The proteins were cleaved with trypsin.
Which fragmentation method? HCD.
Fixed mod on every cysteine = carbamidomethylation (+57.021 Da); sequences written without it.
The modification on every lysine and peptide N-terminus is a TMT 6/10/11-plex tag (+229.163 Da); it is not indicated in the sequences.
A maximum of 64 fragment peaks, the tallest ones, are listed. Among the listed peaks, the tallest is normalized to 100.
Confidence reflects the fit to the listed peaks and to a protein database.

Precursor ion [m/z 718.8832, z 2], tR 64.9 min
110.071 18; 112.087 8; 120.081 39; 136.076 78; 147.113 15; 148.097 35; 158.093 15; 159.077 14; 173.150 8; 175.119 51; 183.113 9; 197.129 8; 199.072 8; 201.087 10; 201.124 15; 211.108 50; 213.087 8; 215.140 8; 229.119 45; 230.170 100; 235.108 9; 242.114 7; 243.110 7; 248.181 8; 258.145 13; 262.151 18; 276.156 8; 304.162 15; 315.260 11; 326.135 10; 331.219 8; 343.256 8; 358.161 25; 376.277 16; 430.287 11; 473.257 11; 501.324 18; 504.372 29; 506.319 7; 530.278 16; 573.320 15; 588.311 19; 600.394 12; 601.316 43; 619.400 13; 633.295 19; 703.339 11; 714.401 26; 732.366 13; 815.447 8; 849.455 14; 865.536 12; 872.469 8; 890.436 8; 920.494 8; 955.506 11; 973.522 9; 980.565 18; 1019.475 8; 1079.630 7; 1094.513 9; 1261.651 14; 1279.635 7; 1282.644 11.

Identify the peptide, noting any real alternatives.
- IYIDDAVNER (99%)

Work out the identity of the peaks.
- imm. R-NH3, 112.087
- imm. Y, 136.076
- y1-NH3, 158.093
- y1, 175.119
- whole tag, 230.170
- y2, 304.162
- a1, 315.260
- b1, 343.256
- b2, 506.319
- y5, 588.311
- b3, 619.400
- y6, 703.339
- b5, 849.455
- b6, 920.494
- y9, 1094.513

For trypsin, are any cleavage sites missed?
It has none.

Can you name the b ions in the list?
b1, b2, b3, b5 and b6.

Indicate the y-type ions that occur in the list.
y1, y2, y5, y6 and y9.